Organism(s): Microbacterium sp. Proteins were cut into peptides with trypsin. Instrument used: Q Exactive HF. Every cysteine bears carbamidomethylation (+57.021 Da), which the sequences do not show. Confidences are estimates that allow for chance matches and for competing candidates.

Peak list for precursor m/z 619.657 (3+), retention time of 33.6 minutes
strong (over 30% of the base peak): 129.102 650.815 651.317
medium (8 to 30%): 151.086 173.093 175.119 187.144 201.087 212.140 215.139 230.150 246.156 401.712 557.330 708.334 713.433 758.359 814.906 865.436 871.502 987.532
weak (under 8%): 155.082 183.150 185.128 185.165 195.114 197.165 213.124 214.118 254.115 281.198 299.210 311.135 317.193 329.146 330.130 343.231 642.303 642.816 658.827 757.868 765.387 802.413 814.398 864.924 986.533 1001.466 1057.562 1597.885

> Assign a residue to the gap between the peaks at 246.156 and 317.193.
A residue mass of 71.037, that of alanine (A), matches the observed gap of 71.037.

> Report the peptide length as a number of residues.
17 residues.

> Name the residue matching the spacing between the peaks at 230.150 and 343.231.
Here the gap is 113.081, a match for leucine or isoleucine (L/I) with its residue mass of 113.084.

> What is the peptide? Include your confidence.
* KTLVDPNATDEAREAAR (confidence 99%)

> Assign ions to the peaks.
175.119 → y1
212.140 → b2-H2O
213.124 → b2-NH3
230.150 → b2
246.156 → y2
317.193 → y3
343.231 → b3
401.712 → y7++
557.330 → b5
642.303 → y12-NH3++
650.815 → y12++
651.317 → y12++ iso1
708.334 → y13++
757.868 → y14++
802.413 → y7
814.398 → y15++
864.924 → y16++
1001.466 → y9-NH3
Another precursor seems to contribute: AEQAAAEEADSAPKIEAR, 3+, precursor 619.64. Ions: b2 201.087, b3 329.146, y6 713.433, y8 871.502, y9 986.533, y10 1057.562